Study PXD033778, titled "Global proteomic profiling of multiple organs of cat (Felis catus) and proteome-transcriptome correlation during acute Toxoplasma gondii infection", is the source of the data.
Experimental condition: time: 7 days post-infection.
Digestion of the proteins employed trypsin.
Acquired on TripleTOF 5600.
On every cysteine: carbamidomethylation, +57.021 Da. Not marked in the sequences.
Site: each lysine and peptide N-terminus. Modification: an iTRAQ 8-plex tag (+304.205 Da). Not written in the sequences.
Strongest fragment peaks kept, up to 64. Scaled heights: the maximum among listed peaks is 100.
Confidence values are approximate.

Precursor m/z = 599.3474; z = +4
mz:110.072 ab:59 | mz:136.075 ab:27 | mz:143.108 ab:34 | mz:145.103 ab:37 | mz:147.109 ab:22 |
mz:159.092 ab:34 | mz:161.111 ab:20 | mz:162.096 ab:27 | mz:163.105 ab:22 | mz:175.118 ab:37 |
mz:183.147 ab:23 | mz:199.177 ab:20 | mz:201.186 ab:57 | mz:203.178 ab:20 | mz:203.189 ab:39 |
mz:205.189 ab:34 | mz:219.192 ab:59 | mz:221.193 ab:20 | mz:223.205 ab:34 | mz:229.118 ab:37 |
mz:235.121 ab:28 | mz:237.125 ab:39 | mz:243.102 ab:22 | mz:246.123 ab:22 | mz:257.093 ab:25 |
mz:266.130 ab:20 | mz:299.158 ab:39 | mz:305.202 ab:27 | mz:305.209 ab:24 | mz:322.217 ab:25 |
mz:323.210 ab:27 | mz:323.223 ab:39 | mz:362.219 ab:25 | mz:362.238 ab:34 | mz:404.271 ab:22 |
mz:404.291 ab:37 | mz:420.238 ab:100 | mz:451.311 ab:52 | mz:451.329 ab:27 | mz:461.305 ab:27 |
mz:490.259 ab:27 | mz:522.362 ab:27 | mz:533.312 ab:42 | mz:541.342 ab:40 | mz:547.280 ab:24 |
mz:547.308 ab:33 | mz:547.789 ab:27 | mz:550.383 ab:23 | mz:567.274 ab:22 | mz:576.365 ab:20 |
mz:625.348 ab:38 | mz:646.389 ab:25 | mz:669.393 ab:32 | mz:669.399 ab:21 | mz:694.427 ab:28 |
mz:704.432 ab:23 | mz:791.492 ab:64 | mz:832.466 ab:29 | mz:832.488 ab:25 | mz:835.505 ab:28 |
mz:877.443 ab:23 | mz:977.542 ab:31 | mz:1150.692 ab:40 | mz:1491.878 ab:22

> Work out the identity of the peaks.
110.072 [immonium H]; 136.075 [immonium Y]; 305.209 [cleaved tag]; 404.271 [b1]; 451.311 [y1]; 490.259 [b5^2]; 541.342 [b2]; 547.280 [b6^2]; 550.383 [y2]; 669.399 [b3]; 694.427 [y4]; 791.492 [y5]; 832.466 [b4]

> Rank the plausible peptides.
VHQYFNVGLIQPGSVK
Assignment confidence: 99%

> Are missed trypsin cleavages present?
It has none.

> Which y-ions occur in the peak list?
y1, y2, y4 and y5.